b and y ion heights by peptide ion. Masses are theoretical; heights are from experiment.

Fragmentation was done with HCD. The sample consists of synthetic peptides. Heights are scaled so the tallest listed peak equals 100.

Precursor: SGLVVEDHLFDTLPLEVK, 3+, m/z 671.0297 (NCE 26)
145.061[5] <b2>
147.113[7] <y1>
246.181[6] <y2>
258.145[55] <b3>
293.184[4] <y5++>
357.213[16] <b4>
456.282[3] <b5>
585.361[31] <y5>
656.369[10] <y11++>
657.322[5] <b12++>
713.882[7] <y12++>
778.404[20] <y13++>
799.492[8] <y7>
818.933[6] <b15++>
827.938[100] <y14++>
877.472[71] <y15++>
914.519[10] <y8>
934.014[6] <y16++>
962.525[4] <y17++>
1061.588[14] <y9>
1174.672[6] <y10>

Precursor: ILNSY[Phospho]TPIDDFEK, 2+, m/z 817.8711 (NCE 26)
147.113[8] <y1>
227.175[49] <b2>
276.155[6] <y2>
341.218[33] <b3>
423.224[11] <y3>
428.250[7] <b4>
538.251[17] <y4>
647.766[14] <y10++>
653.278[49] <y5>
671.280[10] <b5>
704.787[83] <y11++>
761.329[30] <y12++>
766.362[1] <y6>
772.328[11] <b6>
863.415[100] <y7>
964.462[70] <y8>
982.465[6] <b8>
1207.492[39] <y9>
1212.518[2] <b10>
1294.524[59] <y10>
1408.567[61] <y11>
1521.651[2] <y12>

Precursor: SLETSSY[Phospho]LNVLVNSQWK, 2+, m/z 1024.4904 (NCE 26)
147.113[4] <y1>
201.123[12] <b2>
330.166[13] <b3>
333.192[8] <y2>
431.214[7] <b4>
461.251[7] <y3>
548.283[13] <y4>
662.326[68] <y5>
761.394[38] <y6>
809.387[5] <y13++>
859.911[8] <y14++>
874.478[100] <y7>
924.432[6] <y15++>
961.391[12] <b8>
973.547[20] <y8>
1075.434[5] <b9>
1087.589[33] <y9>
1174.503[26] <b10>
1200.674[33] <y10>
1443.703[7] <y11>
1530.735[21] <y12>
1617.767[15] <y13>

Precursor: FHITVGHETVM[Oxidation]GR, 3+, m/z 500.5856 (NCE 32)
175.119[8] <y1>
232.140[5] <y2>
285.135[100] <b2>
379.176[6] <y3>
396.711[14] <b7++>
398.219[18] <b3>
423.200[20] <y7++>
451.711[27] <y8++>
461.233[8] <b8++>
478.244[9] <y4>
499.266[2] <b4>
501.245[19] <y9++>
511.756[5] <b9++>
551.769[37] <y10++>
561.291[2] <b10++>
579.292[28] <y5>
608.311[60] <y11++>
655.356[13] <b6>
676.841[4] <y12++>
708.334[29] <y6>
845.393[4] <y7>
902.415[10] <y8>
1001.483[3] <y9>
1102.531[2] <y10>

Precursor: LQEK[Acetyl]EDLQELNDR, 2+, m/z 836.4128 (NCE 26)
175.119[14] <y1>
242.150[76] <b2>
290.146[14] <y2>
371.193[26] <b3>
404.189[42] <y3>
517.273[39] <y4>
541.298[21] <b4>
646.315[55] <y5>
651.320[8] <y10++>
670.341[15] <b5>
715.842[20] <y11++>
749.357[1] <b12++>
774.374[51] <y6>
779.871[18] <y12++>
785.368[16] <b6>
887.458[34] <y7>
898.452[11] <b7>
1002.485[71] <y8>
1026.510[8] <b8>
1131.528[88] <y9>
1155.553[10] <b9>
1268.637[6] <b10>
1301.633[52] <y10>
1430.676[100] <y11>
1497.707[1] <b12>

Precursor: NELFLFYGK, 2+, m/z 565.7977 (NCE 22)
147.113[2] <y1>
204.134[11] <y2>
244.093[100] <b2>
357.177[56] <b3>
367.198[15] <y3>
387.713[2] <y6++>
444.255[3] <y7++>
504.245[12] <b4>
508.776[2] <y8++>
514.266[31] <y4>
617.329[4] <b5>
627.350[35] <y5>
764.398[2] <b6>
774.419[76] <y6>
887.503[77] <y7>
927.461[1] <b7>
1016.545[2] <y8>

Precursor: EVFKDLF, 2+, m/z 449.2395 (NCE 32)
166.086[100] <y1>
229.118[11] <b2>
279.170[4] <y2>
504.282[24] <b4>
522.292[27] <y4>
619.309[6] <b5>
669.361[28] <y5>
732.393[6] <b6>

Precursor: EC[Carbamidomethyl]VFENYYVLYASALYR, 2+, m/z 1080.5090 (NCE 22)
290.081[15] <b2>
389.149[20] <b3>
451.266[11] <y3>
522.303[42] <y4>
609.336[40] <y5>
680.373[79] <y6>
843.436[93] <y7>
956.520[100] <y8>
1055.588[55] <y9>
1204.498[17] <b9>
1218.652[99] <y10>
1381.715[36] <y11>
1480.645[16] <b11>
1495.758[66] <y12>
1624.801[35] <y13>
1771.869[40] <y14>

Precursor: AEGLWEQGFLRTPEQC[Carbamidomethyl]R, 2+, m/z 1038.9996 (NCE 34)
175.119[49] <y1>
201.087[22] <b2>
258.108[66] <b3>
335.150[13] <y2>
371.193[19] <b4>
463.208[53] <y3>
557.272[13] <b5>
592.251[5] <y4>
632.317[9] <y10++>
686.314[13] <b6>
689.304[66] <y5>
696.346[67] <y11++>
760.867[9] <y12++>
790.351[42] <y6>
814.373[7] <b7>
853.907[12] <y13++>
910.449[7] <y14++>
938.960[100] <y15++>
1003.481[5] <y16++>
1018.463[11] <b9>
1287.648[12] <b11>
1388.696[6] <b12>
1485.749[6] <b13>
1614.791[24] <b14>
1902.880[9] <b16>

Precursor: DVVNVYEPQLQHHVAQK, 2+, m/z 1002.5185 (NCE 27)
147.113[6] <y1>
215.103[20] <b2>
314.171[9] <b3>
346.208[19] <y3>
428.214[40] <b4>
445.277[9] <y4>
527.282[36] <b5>
582.336[19] <y5>
690.346[14] <b6>
719.395[10] <y6>
739.381[9] <y12++>
788.915[11] <y13++>
845.937[29] <y14++>
847.453[10] <y7>
929.466[15] <b16++>
1185.649[100] <y10>
1314.691[30] <y11>
1477.755[47] <y12>
1690.866[9] <y14>

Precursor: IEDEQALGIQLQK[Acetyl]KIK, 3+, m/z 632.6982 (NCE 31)
147.113[20] <y1>
243.134[67] <b2>
260.197[19] <y2>
358.161[22] <b3>
388.292[15] <y3>
400.274[2] <y6++>
464.303[6] <y7++>
487.203[5] <b4>
520.845[6] <y8++>
549.356[26] <y9++>
558.397[22] <y4>
605.898[31] <y10++>
615.262[6] <b5>
641.416[37] <y11++>
686.299[12] <b6>
686.456[24] <y5>
705.446[25] <y12++>
769.967[24] <y13++>
799.383[1] <b7>
799.540[39] <y6>
818.949[10] <b14++>
827.480[99] <y14++>
856.405[9] <b8>
892.002[65] <y15++>
927.599[55] <y7>
1040.683[18] <y8>
1097.704[100] <y9>
1210.788[35] <y10>
1281.825[19] <y11>

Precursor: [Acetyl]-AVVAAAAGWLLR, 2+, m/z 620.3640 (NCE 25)
175.119[19] <y1>
213.123[38] <b2>
288.203[25] <y2>
312.192[76] <b3>
383.229[83] <b4>
401.287[16] <y3>
454.266[69] <b5>
464.772[2] <y9++>
514.306[15] <y10++>
525.303[75] <b6>
563.840[2] <y11++>
587.366[26] <y4>
596.340[31] <b7>
644.388[100] <y5>
653.362[21] <b8>
715.425[62] <y6>
786.462[56] <y7>
839.441[11] <b9>
857.499[68] <y8>
928.536[72] <y9>
952.525[7] <b10>
1027.605[10] <y10>

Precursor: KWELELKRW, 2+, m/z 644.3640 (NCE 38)
205.097[84] <y1>
315.182[6] <b2>
361.198[6] <y2>
444.224[6] <b3>
489.293[9] <y3>
557.308[12] <b4>
602.377[19] <y4>
731.420[31] <y5>
844.504[53] <y6>
973.547[100] <y7>
1159.626[62] <y8>

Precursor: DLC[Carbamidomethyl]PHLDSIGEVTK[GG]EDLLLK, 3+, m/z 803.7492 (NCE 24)
147.113[15] <y1>
260.197[13] <y2>
373.281[8] <y3>
389.149[21] <b3>
486.365[5] <y4>
486.790[10] <y7++>
537.314[36] <y8++>
586.848[27] <y9++>
601.392[8] <y5>
619.280[9] <b11++>
679.880[20] <y11++>
719.338[10] <b13++>
730.435[22] <y6>
779.938[7] <y13++>
851.372[6] <b7>
938.404[7] <b8>
962.523[9] <y16++>
972.572[19] <y7>
1011.049[100] <y17++>
1018.983[9] <b17++>
1051.488[8] <b9>
1073.620[41] <y8>
1075.525[13] <b18++>
1091.065[15] <y18++>
1108.509[9] <b10>
1132.067[15] <b19++>
1172.688[12] <y9>
1237.552[30] <b11>
1336.620[15] <b12>
1358.753[7] <y11>